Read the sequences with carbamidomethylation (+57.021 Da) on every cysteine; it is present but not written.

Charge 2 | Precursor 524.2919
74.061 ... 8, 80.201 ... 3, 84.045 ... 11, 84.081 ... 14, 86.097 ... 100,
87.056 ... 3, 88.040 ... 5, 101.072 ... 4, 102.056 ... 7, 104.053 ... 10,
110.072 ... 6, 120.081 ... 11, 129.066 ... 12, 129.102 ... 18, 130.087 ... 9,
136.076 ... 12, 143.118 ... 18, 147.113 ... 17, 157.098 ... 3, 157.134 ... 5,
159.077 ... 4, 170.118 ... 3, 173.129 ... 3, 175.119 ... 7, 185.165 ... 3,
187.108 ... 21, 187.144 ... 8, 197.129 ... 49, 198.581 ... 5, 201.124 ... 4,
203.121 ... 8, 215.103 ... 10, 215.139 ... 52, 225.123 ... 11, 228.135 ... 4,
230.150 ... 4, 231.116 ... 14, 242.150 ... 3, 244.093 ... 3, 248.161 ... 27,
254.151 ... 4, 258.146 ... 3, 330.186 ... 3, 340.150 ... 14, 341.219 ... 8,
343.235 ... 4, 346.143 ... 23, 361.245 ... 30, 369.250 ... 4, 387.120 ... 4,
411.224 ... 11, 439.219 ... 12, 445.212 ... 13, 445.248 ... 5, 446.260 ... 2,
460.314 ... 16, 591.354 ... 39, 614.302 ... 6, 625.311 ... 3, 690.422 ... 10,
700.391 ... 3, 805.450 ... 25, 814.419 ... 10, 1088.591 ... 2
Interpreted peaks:
74.061	immonium T
84.045	immonium E-H2O
84.081	immonium K-NH3
86.097	immonium L/I
88.040	immonium D
102.056	a1
104.053	immonium M
129.102	y1-H2O
130.087	y1-NH3
147.113	y1
187.108	DV-CO internal
203.121	VM-CO internal
215.103	DV internal
215.139	a2
225.123	b2-H2O
230.150	y2-H2O
231.116	VM internal
248.161	y2
330.186	VMV internal
340.150	b3-H2O
343.235	y3-H2O
346.143	DVM internal
361.245	y3
439.219	b4-H2O
445.212	DVMV internal
445.248	MVLT internal
460.314	y4
591.354	y5
690.422	y6
805.450	y7
What it could be:
1) EIDVMVLTK	99%
Modifications: none
Theoretical neutral mass: 1046.5682 Da
Explained intensity: 70%
Observed mass: 1046.569 Da
Order taken from the database: E1-I2

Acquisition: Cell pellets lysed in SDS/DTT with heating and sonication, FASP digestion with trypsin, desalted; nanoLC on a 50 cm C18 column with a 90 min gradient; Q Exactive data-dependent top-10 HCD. Conditions of this sample: organism: Treponema phagedenis; material: cell pellet. Protease used: trypsin. Measurements were performed with Q Exactive as the instrument.